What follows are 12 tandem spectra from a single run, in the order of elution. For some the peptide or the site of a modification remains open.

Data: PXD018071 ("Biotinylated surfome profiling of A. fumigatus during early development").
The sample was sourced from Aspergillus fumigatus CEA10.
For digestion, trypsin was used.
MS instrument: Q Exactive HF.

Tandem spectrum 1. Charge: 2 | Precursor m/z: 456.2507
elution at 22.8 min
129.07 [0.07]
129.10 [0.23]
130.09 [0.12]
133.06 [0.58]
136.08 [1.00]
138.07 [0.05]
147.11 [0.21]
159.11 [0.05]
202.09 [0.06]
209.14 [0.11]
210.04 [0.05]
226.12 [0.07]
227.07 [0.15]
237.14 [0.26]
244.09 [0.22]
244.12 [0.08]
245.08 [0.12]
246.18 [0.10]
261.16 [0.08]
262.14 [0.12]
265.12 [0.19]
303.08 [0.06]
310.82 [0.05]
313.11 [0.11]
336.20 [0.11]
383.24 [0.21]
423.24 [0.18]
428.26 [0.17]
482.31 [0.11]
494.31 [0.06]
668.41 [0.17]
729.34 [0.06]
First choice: DQSVVHVK - 90%
Marked peaks: 147.11 (y_1); 246.18 (y_2); 383.24 (y_3); 482.31 (y_4); 668.41 (y_6); 244.09 (b_2); 129.10 (y_1-H2O); 130.09 (y_1-NH3); 227.07 (b_2-NH3); 313.11 (b_3-H2O); 336.20 (internal VVH); 423.24 (internal SVVH)

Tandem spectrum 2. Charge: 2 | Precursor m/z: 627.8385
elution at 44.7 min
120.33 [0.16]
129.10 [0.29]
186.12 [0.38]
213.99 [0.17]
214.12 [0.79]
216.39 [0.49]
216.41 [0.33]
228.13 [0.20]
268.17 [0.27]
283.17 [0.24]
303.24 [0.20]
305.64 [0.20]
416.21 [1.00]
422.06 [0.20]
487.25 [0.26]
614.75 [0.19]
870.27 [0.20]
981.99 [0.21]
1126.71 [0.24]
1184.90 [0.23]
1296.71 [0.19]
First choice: unknown

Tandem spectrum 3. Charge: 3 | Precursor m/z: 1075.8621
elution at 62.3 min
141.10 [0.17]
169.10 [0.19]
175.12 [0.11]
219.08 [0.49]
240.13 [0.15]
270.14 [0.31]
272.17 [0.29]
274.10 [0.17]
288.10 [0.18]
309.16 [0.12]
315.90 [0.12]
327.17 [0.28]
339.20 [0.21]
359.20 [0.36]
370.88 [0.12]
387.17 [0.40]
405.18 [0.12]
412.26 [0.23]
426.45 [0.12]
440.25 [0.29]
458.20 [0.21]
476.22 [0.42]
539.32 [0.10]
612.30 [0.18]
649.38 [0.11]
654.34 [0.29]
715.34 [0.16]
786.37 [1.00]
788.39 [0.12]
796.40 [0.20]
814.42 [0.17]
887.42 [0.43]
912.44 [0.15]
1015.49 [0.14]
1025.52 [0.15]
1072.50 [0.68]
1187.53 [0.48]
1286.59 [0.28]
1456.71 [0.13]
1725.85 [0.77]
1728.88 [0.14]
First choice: M[Oxidation]ASVAPAAVSGEATGAIPATGLVDGQTPSNESPR - 90%
Marked peaks: 175.12 (y_1); 272.17 (y_2); 359.20 (y_3); 786.37 (y_7); 887.42 (y_8); 1015.49 (y_9); 1072.50 (y_10); 1187.53 (y_11); 1286.59 (y_12); 1456.71 (y_14); 1725.85 (y_17); 219.08 (b_2); 405.18 (b_4); 476.22 (b_5); 715.34 (b_8); 814.42 (b_9); 1025.52 (y_21-H2O(2+)); 288.10 (b_3-H2O); 387.17 (b_4-H2O); 458.20 (b_5-H2O); 796.40 (b_9-H2O); 141.10 (internal AP-CO); 169.10 (internal AP); 240.13 (internal APA); 270.14 (internal PAT); 274.10 (internal SGE); 309.16 (internal QTP-H2O); 327.17 (internal QTP); 339.20 (internal VAPA); 440.25 (internal PATGL); 539.32 (internal PATGLV)

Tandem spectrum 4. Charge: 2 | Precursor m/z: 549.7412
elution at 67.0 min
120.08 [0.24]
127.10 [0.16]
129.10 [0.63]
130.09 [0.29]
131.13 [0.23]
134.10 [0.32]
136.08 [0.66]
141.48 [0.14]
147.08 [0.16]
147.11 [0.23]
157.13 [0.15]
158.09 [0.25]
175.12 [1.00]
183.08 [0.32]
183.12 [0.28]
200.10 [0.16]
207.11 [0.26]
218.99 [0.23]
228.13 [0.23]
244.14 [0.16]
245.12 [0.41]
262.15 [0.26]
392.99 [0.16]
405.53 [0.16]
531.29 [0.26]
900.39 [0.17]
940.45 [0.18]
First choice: unknown

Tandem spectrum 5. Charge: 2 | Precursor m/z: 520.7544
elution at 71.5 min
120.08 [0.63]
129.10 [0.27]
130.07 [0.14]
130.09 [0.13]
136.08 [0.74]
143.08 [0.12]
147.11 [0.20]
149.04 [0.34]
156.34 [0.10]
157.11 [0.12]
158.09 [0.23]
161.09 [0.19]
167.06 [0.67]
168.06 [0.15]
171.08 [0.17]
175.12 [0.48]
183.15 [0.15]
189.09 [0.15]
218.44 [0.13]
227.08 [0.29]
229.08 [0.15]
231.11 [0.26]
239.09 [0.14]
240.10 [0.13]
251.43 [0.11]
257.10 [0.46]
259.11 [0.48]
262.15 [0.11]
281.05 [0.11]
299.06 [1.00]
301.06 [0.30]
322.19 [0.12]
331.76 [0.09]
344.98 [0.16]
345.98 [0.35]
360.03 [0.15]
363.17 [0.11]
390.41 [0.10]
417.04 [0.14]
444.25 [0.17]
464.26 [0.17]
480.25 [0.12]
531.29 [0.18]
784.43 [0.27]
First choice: not identified

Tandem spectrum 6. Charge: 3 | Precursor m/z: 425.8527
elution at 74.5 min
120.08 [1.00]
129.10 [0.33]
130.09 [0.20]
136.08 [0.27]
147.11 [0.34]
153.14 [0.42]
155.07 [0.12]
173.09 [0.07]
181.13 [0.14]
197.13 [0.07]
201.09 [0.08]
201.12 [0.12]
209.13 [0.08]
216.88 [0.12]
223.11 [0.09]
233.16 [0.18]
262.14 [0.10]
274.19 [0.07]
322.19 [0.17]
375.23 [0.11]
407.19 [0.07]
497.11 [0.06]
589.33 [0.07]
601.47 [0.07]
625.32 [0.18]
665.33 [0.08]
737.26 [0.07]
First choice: none found

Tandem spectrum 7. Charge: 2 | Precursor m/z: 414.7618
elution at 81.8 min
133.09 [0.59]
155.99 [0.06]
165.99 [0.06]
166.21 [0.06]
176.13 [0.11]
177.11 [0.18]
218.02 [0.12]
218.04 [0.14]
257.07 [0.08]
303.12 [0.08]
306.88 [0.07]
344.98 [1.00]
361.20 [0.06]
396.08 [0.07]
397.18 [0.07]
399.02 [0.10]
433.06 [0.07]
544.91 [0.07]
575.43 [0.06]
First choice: none found

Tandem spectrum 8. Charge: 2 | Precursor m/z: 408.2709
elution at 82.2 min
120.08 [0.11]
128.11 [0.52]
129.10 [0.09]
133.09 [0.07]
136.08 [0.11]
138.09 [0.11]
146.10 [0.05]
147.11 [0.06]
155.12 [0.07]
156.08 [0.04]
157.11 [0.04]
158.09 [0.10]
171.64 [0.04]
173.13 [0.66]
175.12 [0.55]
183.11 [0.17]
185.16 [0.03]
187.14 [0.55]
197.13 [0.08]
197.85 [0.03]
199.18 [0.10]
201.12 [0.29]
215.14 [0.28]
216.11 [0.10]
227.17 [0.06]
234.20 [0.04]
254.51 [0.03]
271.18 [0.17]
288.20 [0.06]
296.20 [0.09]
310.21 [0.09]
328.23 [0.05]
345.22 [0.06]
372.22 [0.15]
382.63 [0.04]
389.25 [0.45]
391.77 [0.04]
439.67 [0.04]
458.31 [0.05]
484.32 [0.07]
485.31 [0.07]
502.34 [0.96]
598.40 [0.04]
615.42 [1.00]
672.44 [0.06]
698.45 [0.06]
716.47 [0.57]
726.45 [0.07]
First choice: VTILTLR - 98%
Marked peaks: 175.12 (y_1); 288.20 (y_2); 389.25 (y_3); 502.34 (y_4); 615.42 (y_5); 716.47 (y_6); 201.12 (b_2); 157.11 (y_1-H2O); 158.09 (y_1-NH3); 271.18 (y_2-NH3); 372.22 (y_3-NH3); 484.32 (y_4-H2O); 485.31 (y_4-NH3); 698.45 (y_6-H2O); 183.11 (b_2-H2O); 296.20 (b_3-H2O); 173.13 (a_2); 187.14 (internal TI-CO); 197.13 (internal TI-H2O); 199.18 (internal IL-CO); 215.14 (internal TI); 227.17 (internal IL); 310.21 (internal TIL-H2O); 328.23 (internal TIL)

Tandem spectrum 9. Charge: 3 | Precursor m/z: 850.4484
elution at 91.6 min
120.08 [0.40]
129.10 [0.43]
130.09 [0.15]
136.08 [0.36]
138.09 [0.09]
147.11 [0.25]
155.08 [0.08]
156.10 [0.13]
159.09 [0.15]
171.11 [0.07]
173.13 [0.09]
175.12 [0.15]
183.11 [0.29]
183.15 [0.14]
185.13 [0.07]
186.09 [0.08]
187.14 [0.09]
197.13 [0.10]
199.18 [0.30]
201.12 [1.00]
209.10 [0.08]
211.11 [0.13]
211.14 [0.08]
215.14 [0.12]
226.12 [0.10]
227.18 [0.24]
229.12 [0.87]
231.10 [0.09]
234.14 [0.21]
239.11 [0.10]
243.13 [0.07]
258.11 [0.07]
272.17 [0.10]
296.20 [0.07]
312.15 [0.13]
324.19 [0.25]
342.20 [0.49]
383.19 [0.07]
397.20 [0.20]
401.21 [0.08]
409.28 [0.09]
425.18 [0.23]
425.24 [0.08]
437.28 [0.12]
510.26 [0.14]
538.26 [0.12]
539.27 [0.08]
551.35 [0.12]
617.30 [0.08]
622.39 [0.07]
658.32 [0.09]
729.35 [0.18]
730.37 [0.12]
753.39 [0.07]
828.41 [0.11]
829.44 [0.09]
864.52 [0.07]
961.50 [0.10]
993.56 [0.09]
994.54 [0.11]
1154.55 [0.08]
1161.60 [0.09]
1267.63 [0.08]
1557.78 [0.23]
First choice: EVLLISEAHPLYQDLVANFYSK - 90%
Marked peaks: 147.11 (y_1); 234.14 (y_2); 397.20 (y_3); 658.32 (y_5); 729.35 (y_6); 828.41 (y_7); 1557.78 (y_13); 229.12 (b_2); 342.20 (b_3); 129.10 (y_1-H2O); 130.09 (y_1-NH3); 211.11 (b_2-H2O); 324.19 (b_3-H2O); 437.28 (b_4-H2O); 994.54 (b_18-H2O(2+)); 201.12 (a_2); 171.11 (internal VA); 183.15 (internal PL-CO); 186.09 (internal AN); 199.18 (internal LL-CO); 209.10 (internal AH); 211.14 (internal PL); 227.18 (internal LL); 425.18 (internal SEAH); 617.30 (internal PLYQD); 730.37 (internal PLYQDL); 120.08 (Imm-F); 136.08 (Imm-Y)

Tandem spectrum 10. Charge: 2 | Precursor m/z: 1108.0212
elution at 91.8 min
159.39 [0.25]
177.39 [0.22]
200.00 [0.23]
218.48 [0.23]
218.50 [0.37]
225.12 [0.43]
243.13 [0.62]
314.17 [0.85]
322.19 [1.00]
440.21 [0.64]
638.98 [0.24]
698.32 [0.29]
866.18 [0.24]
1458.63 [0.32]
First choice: [Acetyl]-SLASGVSIADEC[Carbamidomethyl]ITAFNDFR - 90%
Marked peaks: 322.19 (y_2); 698.32 (y_5); 1458.63 (y_12); 243.13 (b_2); 314.17 (b_3); 225.12 (b_2-H2O); 440.21 (b_5-H2O)

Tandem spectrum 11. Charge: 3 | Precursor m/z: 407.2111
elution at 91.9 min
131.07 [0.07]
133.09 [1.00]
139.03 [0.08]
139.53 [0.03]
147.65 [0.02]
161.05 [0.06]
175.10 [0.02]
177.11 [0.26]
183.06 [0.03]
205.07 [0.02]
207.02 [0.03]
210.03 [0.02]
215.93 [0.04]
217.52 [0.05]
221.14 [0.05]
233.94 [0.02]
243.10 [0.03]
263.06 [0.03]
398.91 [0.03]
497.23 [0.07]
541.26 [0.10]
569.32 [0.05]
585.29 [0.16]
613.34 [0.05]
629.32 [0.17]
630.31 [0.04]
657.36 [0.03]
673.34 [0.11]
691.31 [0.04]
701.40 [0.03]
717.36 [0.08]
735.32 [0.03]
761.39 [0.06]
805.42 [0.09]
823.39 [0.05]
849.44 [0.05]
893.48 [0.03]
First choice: no reliable match

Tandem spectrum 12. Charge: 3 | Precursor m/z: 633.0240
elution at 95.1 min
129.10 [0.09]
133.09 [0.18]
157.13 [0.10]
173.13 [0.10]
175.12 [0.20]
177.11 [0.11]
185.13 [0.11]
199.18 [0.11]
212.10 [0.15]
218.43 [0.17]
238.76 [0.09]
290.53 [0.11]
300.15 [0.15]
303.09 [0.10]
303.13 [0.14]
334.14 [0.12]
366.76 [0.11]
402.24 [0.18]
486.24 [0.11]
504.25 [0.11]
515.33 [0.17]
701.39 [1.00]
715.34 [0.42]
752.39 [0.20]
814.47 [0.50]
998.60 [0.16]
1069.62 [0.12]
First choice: M[Oxidation]SVVAPNLAALIGEIVGAR - 99%
Marked peaks: 175.12 (y_1); 402.24 (y_4); 515.33 (y_5); 701.39 (y_7); 814.47 (y_8); 998.60 (y_10); 1069.62 (y_11); 334.14 (b_3); 504.25 (b_5); 715.34 (b_7); 486.24 (b_5-H2O); 157.13 (internal LA-CO); 185.13 (internal LA); 212.10 (internal PN); 300.15 (internal IGE)